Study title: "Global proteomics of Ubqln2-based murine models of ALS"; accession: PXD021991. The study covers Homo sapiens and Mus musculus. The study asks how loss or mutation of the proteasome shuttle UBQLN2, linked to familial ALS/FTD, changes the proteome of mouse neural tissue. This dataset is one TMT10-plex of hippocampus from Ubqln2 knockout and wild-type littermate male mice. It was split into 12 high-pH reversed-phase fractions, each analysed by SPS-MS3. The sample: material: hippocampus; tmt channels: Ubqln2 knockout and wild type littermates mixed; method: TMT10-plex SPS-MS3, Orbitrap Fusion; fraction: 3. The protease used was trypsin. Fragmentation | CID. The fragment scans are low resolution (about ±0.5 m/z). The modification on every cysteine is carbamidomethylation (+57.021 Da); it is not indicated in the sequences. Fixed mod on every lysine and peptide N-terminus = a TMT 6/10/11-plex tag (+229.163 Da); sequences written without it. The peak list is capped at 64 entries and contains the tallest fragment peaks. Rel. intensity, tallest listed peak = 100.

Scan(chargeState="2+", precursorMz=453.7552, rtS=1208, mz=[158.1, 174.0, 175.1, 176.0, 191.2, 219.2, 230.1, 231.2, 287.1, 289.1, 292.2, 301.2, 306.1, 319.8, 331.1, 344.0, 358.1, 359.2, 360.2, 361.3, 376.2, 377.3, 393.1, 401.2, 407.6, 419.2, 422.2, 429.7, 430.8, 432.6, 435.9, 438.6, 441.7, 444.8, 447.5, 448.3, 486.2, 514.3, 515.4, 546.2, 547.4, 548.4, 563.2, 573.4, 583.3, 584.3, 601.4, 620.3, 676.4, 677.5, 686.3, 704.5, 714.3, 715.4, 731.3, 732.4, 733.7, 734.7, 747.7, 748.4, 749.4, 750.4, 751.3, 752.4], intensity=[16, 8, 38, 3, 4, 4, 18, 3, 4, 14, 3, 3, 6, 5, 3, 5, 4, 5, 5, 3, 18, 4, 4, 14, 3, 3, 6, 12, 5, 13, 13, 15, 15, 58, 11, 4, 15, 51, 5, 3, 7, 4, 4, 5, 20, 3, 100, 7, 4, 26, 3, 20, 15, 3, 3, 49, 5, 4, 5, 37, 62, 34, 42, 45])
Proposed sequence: GGGISMR
Confidence: very high
Chemical formula: C34[13C]4H68N11[15N]O11S | Intensity explained: 47% | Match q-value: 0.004 | From protein: Eukaryotic translation initiation factor 4 gamma, 3 (Eif4g3, A0AAA9WW03) | Order not shown by the fragments: none
Peaks accounted for: 158.1: y1-NH3; 175.1: y1; 287.1: b1; 289.1: y2-NH3; 306.1: y2; 376.2: y3-NH3; 377.3: y3-NH3 isotope; 393.1: y3; 401.2: b3; 444.8: precursor-H2O++; 514.3: b4; 515.4: b4 isotope; 546.2: y5-NH3; 563.2: y5; 583.3: b5-H2O; 584.3: b5-H2O isotope; 601.4: b5; 620.3: y6; 714.3: b6-H2O; 715.4: b6-H2O isotope; 732.4: b6